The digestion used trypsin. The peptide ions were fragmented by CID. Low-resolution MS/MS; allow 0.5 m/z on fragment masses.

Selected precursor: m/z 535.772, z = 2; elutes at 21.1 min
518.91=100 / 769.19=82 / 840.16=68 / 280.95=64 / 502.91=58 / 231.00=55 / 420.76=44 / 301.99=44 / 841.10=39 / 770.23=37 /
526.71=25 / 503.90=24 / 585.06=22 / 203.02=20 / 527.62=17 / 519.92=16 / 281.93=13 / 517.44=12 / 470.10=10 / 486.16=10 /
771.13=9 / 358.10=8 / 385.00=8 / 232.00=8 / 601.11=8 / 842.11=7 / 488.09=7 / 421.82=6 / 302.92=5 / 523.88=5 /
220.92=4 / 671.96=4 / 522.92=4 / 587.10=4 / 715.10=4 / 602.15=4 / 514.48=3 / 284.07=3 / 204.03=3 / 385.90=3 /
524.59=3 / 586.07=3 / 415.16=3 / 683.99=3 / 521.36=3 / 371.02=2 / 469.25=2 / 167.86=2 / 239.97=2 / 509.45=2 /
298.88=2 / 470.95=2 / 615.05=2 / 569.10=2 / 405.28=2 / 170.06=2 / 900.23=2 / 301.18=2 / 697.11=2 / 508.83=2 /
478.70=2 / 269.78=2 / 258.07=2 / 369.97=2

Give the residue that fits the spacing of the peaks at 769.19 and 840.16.
The interval measures 70.97 and matches alanine (A), residue mass 71.04.

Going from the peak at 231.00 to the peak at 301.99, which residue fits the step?
The gap is 70.99, which matches alanine (A), residue mass 71.04.

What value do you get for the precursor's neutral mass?
Applying (m/z − 1.00728) × 2 yields 1069.529 Da.

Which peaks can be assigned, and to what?
a2+: 203.02
b2+: 231.00
b3-H2O+: 284.07
b3+: 301.99
a4+: 371.02
y7++: 385.00
y8++: 420.76
b5+: 470.10
b5+ M+1: 470.95
y4-H2O+: 486.16
precursor-H2O++: 526.71
y5+: 601.11
y5+ M+1: 602.15
y7+: 769.19
y7+ M+1: 770.23
y8+: 840.16
y8+ M+1: 841.10

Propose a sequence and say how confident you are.
TEAPAPVEEK, probability 99%

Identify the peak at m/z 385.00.
m/z 385.00 corresponds to y7++, i.e. the last 7 residues (PAPVEEK), charge 2+.

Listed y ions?
y5, y7 and y8.

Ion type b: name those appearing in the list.
b2, b3 and b5.